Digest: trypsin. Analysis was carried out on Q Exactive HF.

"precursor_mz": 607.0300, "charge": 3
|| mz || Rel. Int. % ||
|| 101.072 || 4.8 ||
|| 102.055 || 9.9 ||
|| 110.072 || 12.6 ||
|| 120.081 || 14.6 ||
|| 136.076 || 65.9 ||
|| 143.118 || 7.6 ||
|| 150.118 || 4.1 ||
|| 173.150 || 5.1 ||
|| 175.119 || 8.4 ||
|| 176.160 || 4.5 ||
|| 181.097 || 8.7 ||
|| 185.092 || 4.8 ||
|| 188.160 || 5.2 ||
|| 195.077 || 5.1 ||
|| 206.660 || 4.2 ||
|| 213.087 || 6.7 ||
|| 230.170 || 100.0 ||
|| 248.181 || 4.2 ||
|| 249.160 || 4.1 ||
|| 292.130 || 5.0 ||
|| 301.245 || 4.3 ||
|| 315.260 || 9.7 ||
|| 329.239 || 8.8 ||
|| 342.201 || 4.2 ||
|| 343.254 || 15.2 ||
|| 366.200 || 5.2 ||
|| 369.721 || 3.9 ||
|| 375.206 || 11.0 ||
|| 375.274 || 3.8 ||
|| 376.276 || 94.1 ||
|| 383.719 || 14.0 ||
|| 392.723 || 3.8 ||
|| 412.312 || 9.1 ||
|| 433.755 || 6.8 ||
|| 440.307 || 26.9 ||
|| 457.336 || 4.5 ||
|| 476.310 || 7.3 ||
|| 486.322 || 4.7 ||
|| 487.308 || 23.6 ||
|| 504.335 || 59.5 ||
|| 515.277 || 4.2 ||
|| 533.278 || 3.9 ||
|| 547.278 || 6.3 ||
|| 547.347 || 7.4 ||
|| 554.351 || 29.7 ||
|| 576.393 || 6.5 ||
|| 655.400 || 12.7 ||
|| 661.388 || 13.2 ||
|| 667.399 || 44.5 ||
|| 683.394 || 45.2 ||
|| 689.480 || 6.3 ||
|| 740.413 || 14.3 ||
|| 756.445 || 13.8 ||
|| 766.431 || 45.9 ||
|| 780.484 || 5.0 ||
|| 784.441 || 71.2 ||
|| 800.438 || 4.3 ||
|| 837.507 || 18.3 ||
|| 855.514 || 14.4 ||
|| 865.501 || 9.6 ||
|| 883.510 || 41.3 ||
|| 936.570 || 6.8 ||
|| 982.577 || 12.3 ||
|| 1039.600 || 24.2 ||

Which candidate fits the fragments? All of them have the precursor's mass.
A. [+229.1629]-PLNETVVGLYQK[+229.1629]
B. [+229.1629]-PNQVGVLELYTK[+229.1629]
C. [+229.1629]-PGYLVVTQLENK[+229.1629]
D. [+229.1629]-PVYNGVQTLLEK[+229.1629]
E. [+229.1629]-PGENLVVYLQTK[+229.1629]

[+229.1629]-PLNETVVGLYQK[+229.1629], candidate A.

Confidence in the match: confident, 98%
Peaks accounted for:
m/z 230.170: intact tag
m/z 376.276: y(1)
m/z 784.441: b(5)
m/z 136.076: Y immonium
m/z 504.335: y(2)
m/z 766.431: b(5)-H2O
m/z 683.394: b(4)
m/z 667.399: y(3)
m/z 883.510: b(6)
m/z 554.351: b(3)
m/z 440.307: b(2)
m/z 1039.600: b(8)
m/z 487.308: y(2)-NH3
m/z 837.507: y(5)
m/z 855.514: a(6)
m/z 756.445: a(5)
m/z 655.400: a(4)
m/z 982.577: b(7)
m/z 102.055: E immonium
m/z 865.501: b(6)-H2O
m/z 412.312: a(2)
m/z 936.570: y(6)
m/z 292.130: internal YQ
m/z 780.484: y(4)
m/z 101.072: Q immonium
m/z 486.322: y(2)-H2O